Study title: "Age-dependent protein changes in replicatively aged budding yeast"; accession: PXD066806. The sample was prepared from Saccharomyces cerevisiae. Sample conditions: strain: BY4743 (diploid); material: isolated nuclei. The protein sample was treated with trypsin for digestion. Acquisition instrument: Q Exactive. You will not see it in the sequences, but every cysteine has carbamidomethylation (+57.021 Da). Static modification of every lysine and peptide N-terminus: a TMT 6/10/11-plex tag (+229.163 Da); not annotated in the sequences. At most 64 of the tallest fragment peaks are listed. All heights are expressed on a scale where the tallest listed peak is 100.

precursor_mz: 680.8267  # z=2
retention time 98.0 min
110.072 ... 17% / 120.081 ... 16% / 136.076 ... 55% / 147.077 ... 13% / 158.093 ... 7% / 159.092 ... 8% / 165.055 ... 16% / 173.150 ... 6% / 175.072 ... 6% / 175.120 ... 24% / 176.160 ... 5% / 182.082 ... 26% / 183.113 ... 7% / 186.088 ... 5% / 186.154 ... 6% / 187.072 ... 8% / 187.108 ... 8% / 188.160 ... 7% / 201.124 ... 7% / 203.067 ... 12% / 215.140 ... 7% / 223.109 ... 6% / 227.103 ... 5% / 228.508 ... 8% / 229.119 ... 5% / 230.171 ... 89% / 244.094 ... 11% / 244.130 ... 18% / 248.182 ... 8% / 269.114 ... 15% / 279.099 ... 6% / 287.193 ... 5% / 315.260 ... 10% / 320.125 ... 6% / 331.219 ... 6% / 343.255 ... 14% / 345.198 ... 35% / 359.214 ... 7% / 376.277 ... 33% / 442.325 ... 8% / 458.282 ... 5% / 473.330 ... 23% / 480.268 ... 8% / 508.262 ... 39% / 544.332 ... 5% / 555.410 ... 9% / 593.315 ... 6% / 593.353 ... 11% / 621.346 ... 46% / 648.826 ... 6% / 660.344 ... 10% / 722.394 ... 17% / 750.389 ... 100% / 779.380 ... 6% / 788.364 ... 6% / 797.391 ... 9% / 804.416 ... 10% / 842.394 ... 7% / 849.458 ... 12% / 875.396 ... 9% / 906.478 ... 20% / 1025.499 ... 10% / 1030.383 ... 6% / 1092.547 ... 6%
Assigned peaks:
| m/z | ion |
|---|---|
| 182.08 | y(1) +Y |
| 269.11 | y(2) +S |
| 345.20 | b(1) +D |
| 508.26 | b(2) +Y |
| 621.35 | b(3) +I |
| 750.39 | b(4) +E |
| 849.46 | b(5) +V |
| 906.48 | b(6) +G |
| 1092.55 | b(8) +AD |
| 480.27 | a(2) |
| 593.35 | a(3) |
| 722.39 | a(4) |
| 244.09 | internal-GAD |
| 136.08 | imm(Y) |
| 230.17 | cleaved tag |
What it could be:
1. DYIEVGADSY (confidence 99%)
PTMs: only the fixed ones
Elemental formula: C58[13C]4H90N11[15N]O22
Theoretical neutral mass: 1359.6397 Da
Error: -0.6 ppm
Intensity explained: 52%
Backbone bonds with an ion: 8 of 9
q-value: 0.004
Measured neutral mass: 1359.639 Da
Cleavage: one end was not made by the enzyme
Stretches of unproven order: A7-D8